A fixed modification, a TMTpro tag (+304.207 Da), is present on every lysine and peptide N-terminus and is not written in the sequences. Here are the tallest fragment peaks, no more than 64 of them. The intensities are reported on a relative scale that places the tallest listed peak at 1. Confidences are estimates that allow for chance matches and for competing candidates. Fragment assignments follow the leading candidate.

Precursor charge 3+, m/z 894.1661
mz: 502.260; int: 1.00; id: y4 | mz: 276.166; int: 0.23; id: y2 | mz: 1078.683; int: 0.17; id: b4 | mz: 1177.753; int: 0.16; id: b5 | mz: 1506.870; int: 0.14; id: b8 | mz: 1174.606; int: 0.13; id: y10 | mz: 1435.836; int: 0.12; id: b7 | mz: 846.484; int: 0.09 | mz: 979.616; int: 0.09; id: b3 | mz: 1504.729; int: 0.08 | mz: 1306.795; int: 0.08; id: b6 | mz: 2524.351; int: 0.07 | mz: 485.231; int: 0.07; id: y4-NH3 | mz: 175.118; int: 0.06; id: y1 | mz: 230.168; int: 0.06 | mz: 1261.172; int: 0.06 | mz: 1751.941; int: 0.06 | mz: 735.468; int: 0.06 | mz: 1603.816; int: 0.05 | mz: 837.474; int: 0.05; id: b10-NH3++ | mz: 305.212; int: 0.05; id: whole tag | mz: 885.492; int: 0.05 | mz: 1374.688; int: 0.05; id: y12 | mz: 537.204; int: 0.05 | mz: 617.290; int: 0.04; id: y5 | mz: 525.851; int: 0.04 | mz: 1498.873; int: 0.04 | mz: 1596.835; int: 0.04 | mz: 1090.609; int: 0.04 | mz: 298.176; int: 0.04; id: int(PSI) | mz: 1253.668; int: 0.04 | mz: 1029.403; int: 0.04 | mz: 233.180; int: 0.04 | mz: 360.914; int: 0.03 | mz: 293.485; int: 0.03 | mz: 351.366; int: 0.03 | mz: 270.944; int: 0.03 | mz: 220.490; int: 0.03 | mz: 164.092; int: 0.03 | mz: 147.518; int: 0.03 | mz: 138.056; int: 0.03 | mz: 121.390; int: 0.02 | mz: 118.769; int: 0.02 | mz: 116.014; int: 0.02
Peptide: NQKVVEEAPSIFLDPETR
Certainty: 99%
Mods: only the fixed ones
Monoisotopic mass: 2679.4729 Da
Mass error: +1.3 ppm
Intensity explained: 67%
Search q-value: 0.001
Species: Mus musculus

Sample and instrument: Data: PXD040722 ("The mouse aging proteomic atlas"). Species of origin: Mus musculus. The protease here was trypsin. Spectra were acquired on Orbitrap Fusion Lumos.